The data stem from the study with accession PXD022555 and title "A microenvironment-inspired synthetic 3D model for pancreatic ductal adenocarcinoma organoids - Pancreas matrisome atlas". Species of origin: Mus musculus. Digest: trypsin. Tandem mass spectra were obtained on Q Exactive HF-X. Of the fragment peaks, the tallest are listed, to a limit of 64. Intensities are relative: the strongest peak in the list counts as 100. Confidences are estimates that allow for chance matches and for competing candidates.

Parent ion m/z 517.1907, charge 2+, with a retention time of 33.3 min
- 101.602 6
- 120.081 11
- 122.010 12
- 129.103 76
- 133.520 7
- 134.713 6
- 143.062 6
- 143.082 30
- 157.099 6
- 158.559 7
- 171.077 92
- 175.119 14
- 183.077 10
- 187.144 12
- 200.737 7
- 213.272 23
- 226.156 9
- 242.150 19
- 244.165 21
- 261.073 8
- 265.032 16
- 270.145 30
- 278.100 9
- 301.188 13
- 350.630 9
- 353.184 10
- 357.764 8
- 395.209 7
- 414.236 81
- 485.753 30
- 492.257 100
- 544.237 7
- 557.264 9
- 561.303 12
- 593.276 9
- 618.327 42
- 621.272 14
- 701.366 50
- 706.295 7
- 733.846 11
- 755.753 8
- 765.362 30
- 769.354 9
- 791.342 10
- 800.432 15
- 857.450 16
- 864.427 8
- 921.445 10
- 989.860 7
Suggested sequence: C[Methylthio]DC[Methylthio]KPGYR
Chance of being right: 95%
Theoretical neutral mass: 1032.3649 Da; Error: +1.8 ppm; Intensity explained: 16%; Cleavages seen: 4 of 7; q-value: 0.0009; Measured neutral mass: 1032.367 Da; Residues the ladder does not order: C1-D2, C3-K4, G6-Y7
Peak annotations:
122.010  a1
175.119  y1
265.032  b2
395.209  y3
492.257  y4
769.354  y6